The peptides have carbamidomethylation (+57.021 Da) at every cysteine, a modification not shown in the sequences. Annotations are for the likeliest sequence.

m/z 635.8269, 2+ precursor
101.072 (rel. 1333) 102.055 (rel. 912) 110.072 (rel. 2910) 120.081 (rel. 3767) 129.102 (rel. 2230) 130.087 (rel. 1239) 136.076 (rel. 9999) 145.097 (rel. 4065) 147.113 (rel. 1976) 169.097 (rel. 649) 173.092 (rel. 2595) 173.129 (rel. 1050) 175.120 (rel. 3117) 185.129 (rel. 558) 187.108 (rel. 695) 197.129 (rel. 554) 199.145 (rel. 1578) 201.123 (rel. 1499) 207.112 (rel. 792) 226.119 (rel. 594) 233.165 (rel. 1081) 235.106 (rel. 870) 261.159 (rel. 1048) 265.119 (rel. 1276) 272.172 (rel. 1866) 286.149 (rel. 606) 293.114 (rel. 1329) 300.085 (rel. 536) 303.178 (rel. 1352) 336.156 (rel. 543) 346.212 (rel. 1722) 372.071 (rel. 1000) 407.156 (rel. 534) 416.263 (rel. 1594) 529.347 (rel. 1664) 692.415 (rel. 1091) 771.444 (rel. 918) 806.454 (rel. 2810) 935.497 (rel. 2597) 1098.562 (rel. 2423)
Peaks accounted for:
| m/z | ion |
|---|---|
| 101.072 | immonium Q |
| 102.055 | immonium E |
| 136.076 | immonium Y |
| 145.097 | a(2)+ |
| 173.092 | b(2)+ |
| 175.120 | y(1)+ |
| 265.119 | internal YE-CO |
| 286.149 | y(2)-NH3+ |
| 293.114 | internal YE |
| 303.178 | y(2)+ |
| 336.156 | b(3)+ |
| 407.156 | internal YEN |
| 416.263 | y(3)+ |
| 529.347 | y(4)+ |
| 692.415 | y(5)+ |
| 806.454 | y(6)+ |
| 935.497 | y(7)+ |
| 1098.562 | y(8)+ |
Proposed sequence: TAYENYLLQR
Confidence in the match: confident, 99%
Modifications: none
Calculated monoisotopic mass: 1269.6354 Da
Intensity explained: 58%
Backbone bonds with an ion: 8 of 9
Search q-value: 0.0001
Taxon: Caenorhabditis elegans
Measured neutral mass: 1269.639 Da
Residues the ladder does not order: T1-A2

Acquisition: The study covers Caenorhabditis elegans and Homo sapiens. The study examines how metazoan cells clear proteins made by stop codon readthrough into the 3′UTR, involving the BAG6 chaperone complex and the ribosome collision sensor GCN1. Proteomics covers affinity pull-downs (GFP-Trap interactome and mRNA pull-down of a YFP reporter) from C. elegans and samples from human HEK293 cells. The proteins underwent trypsin digestion. How were the spectra acquired? On Q Exactive HF, using HCD.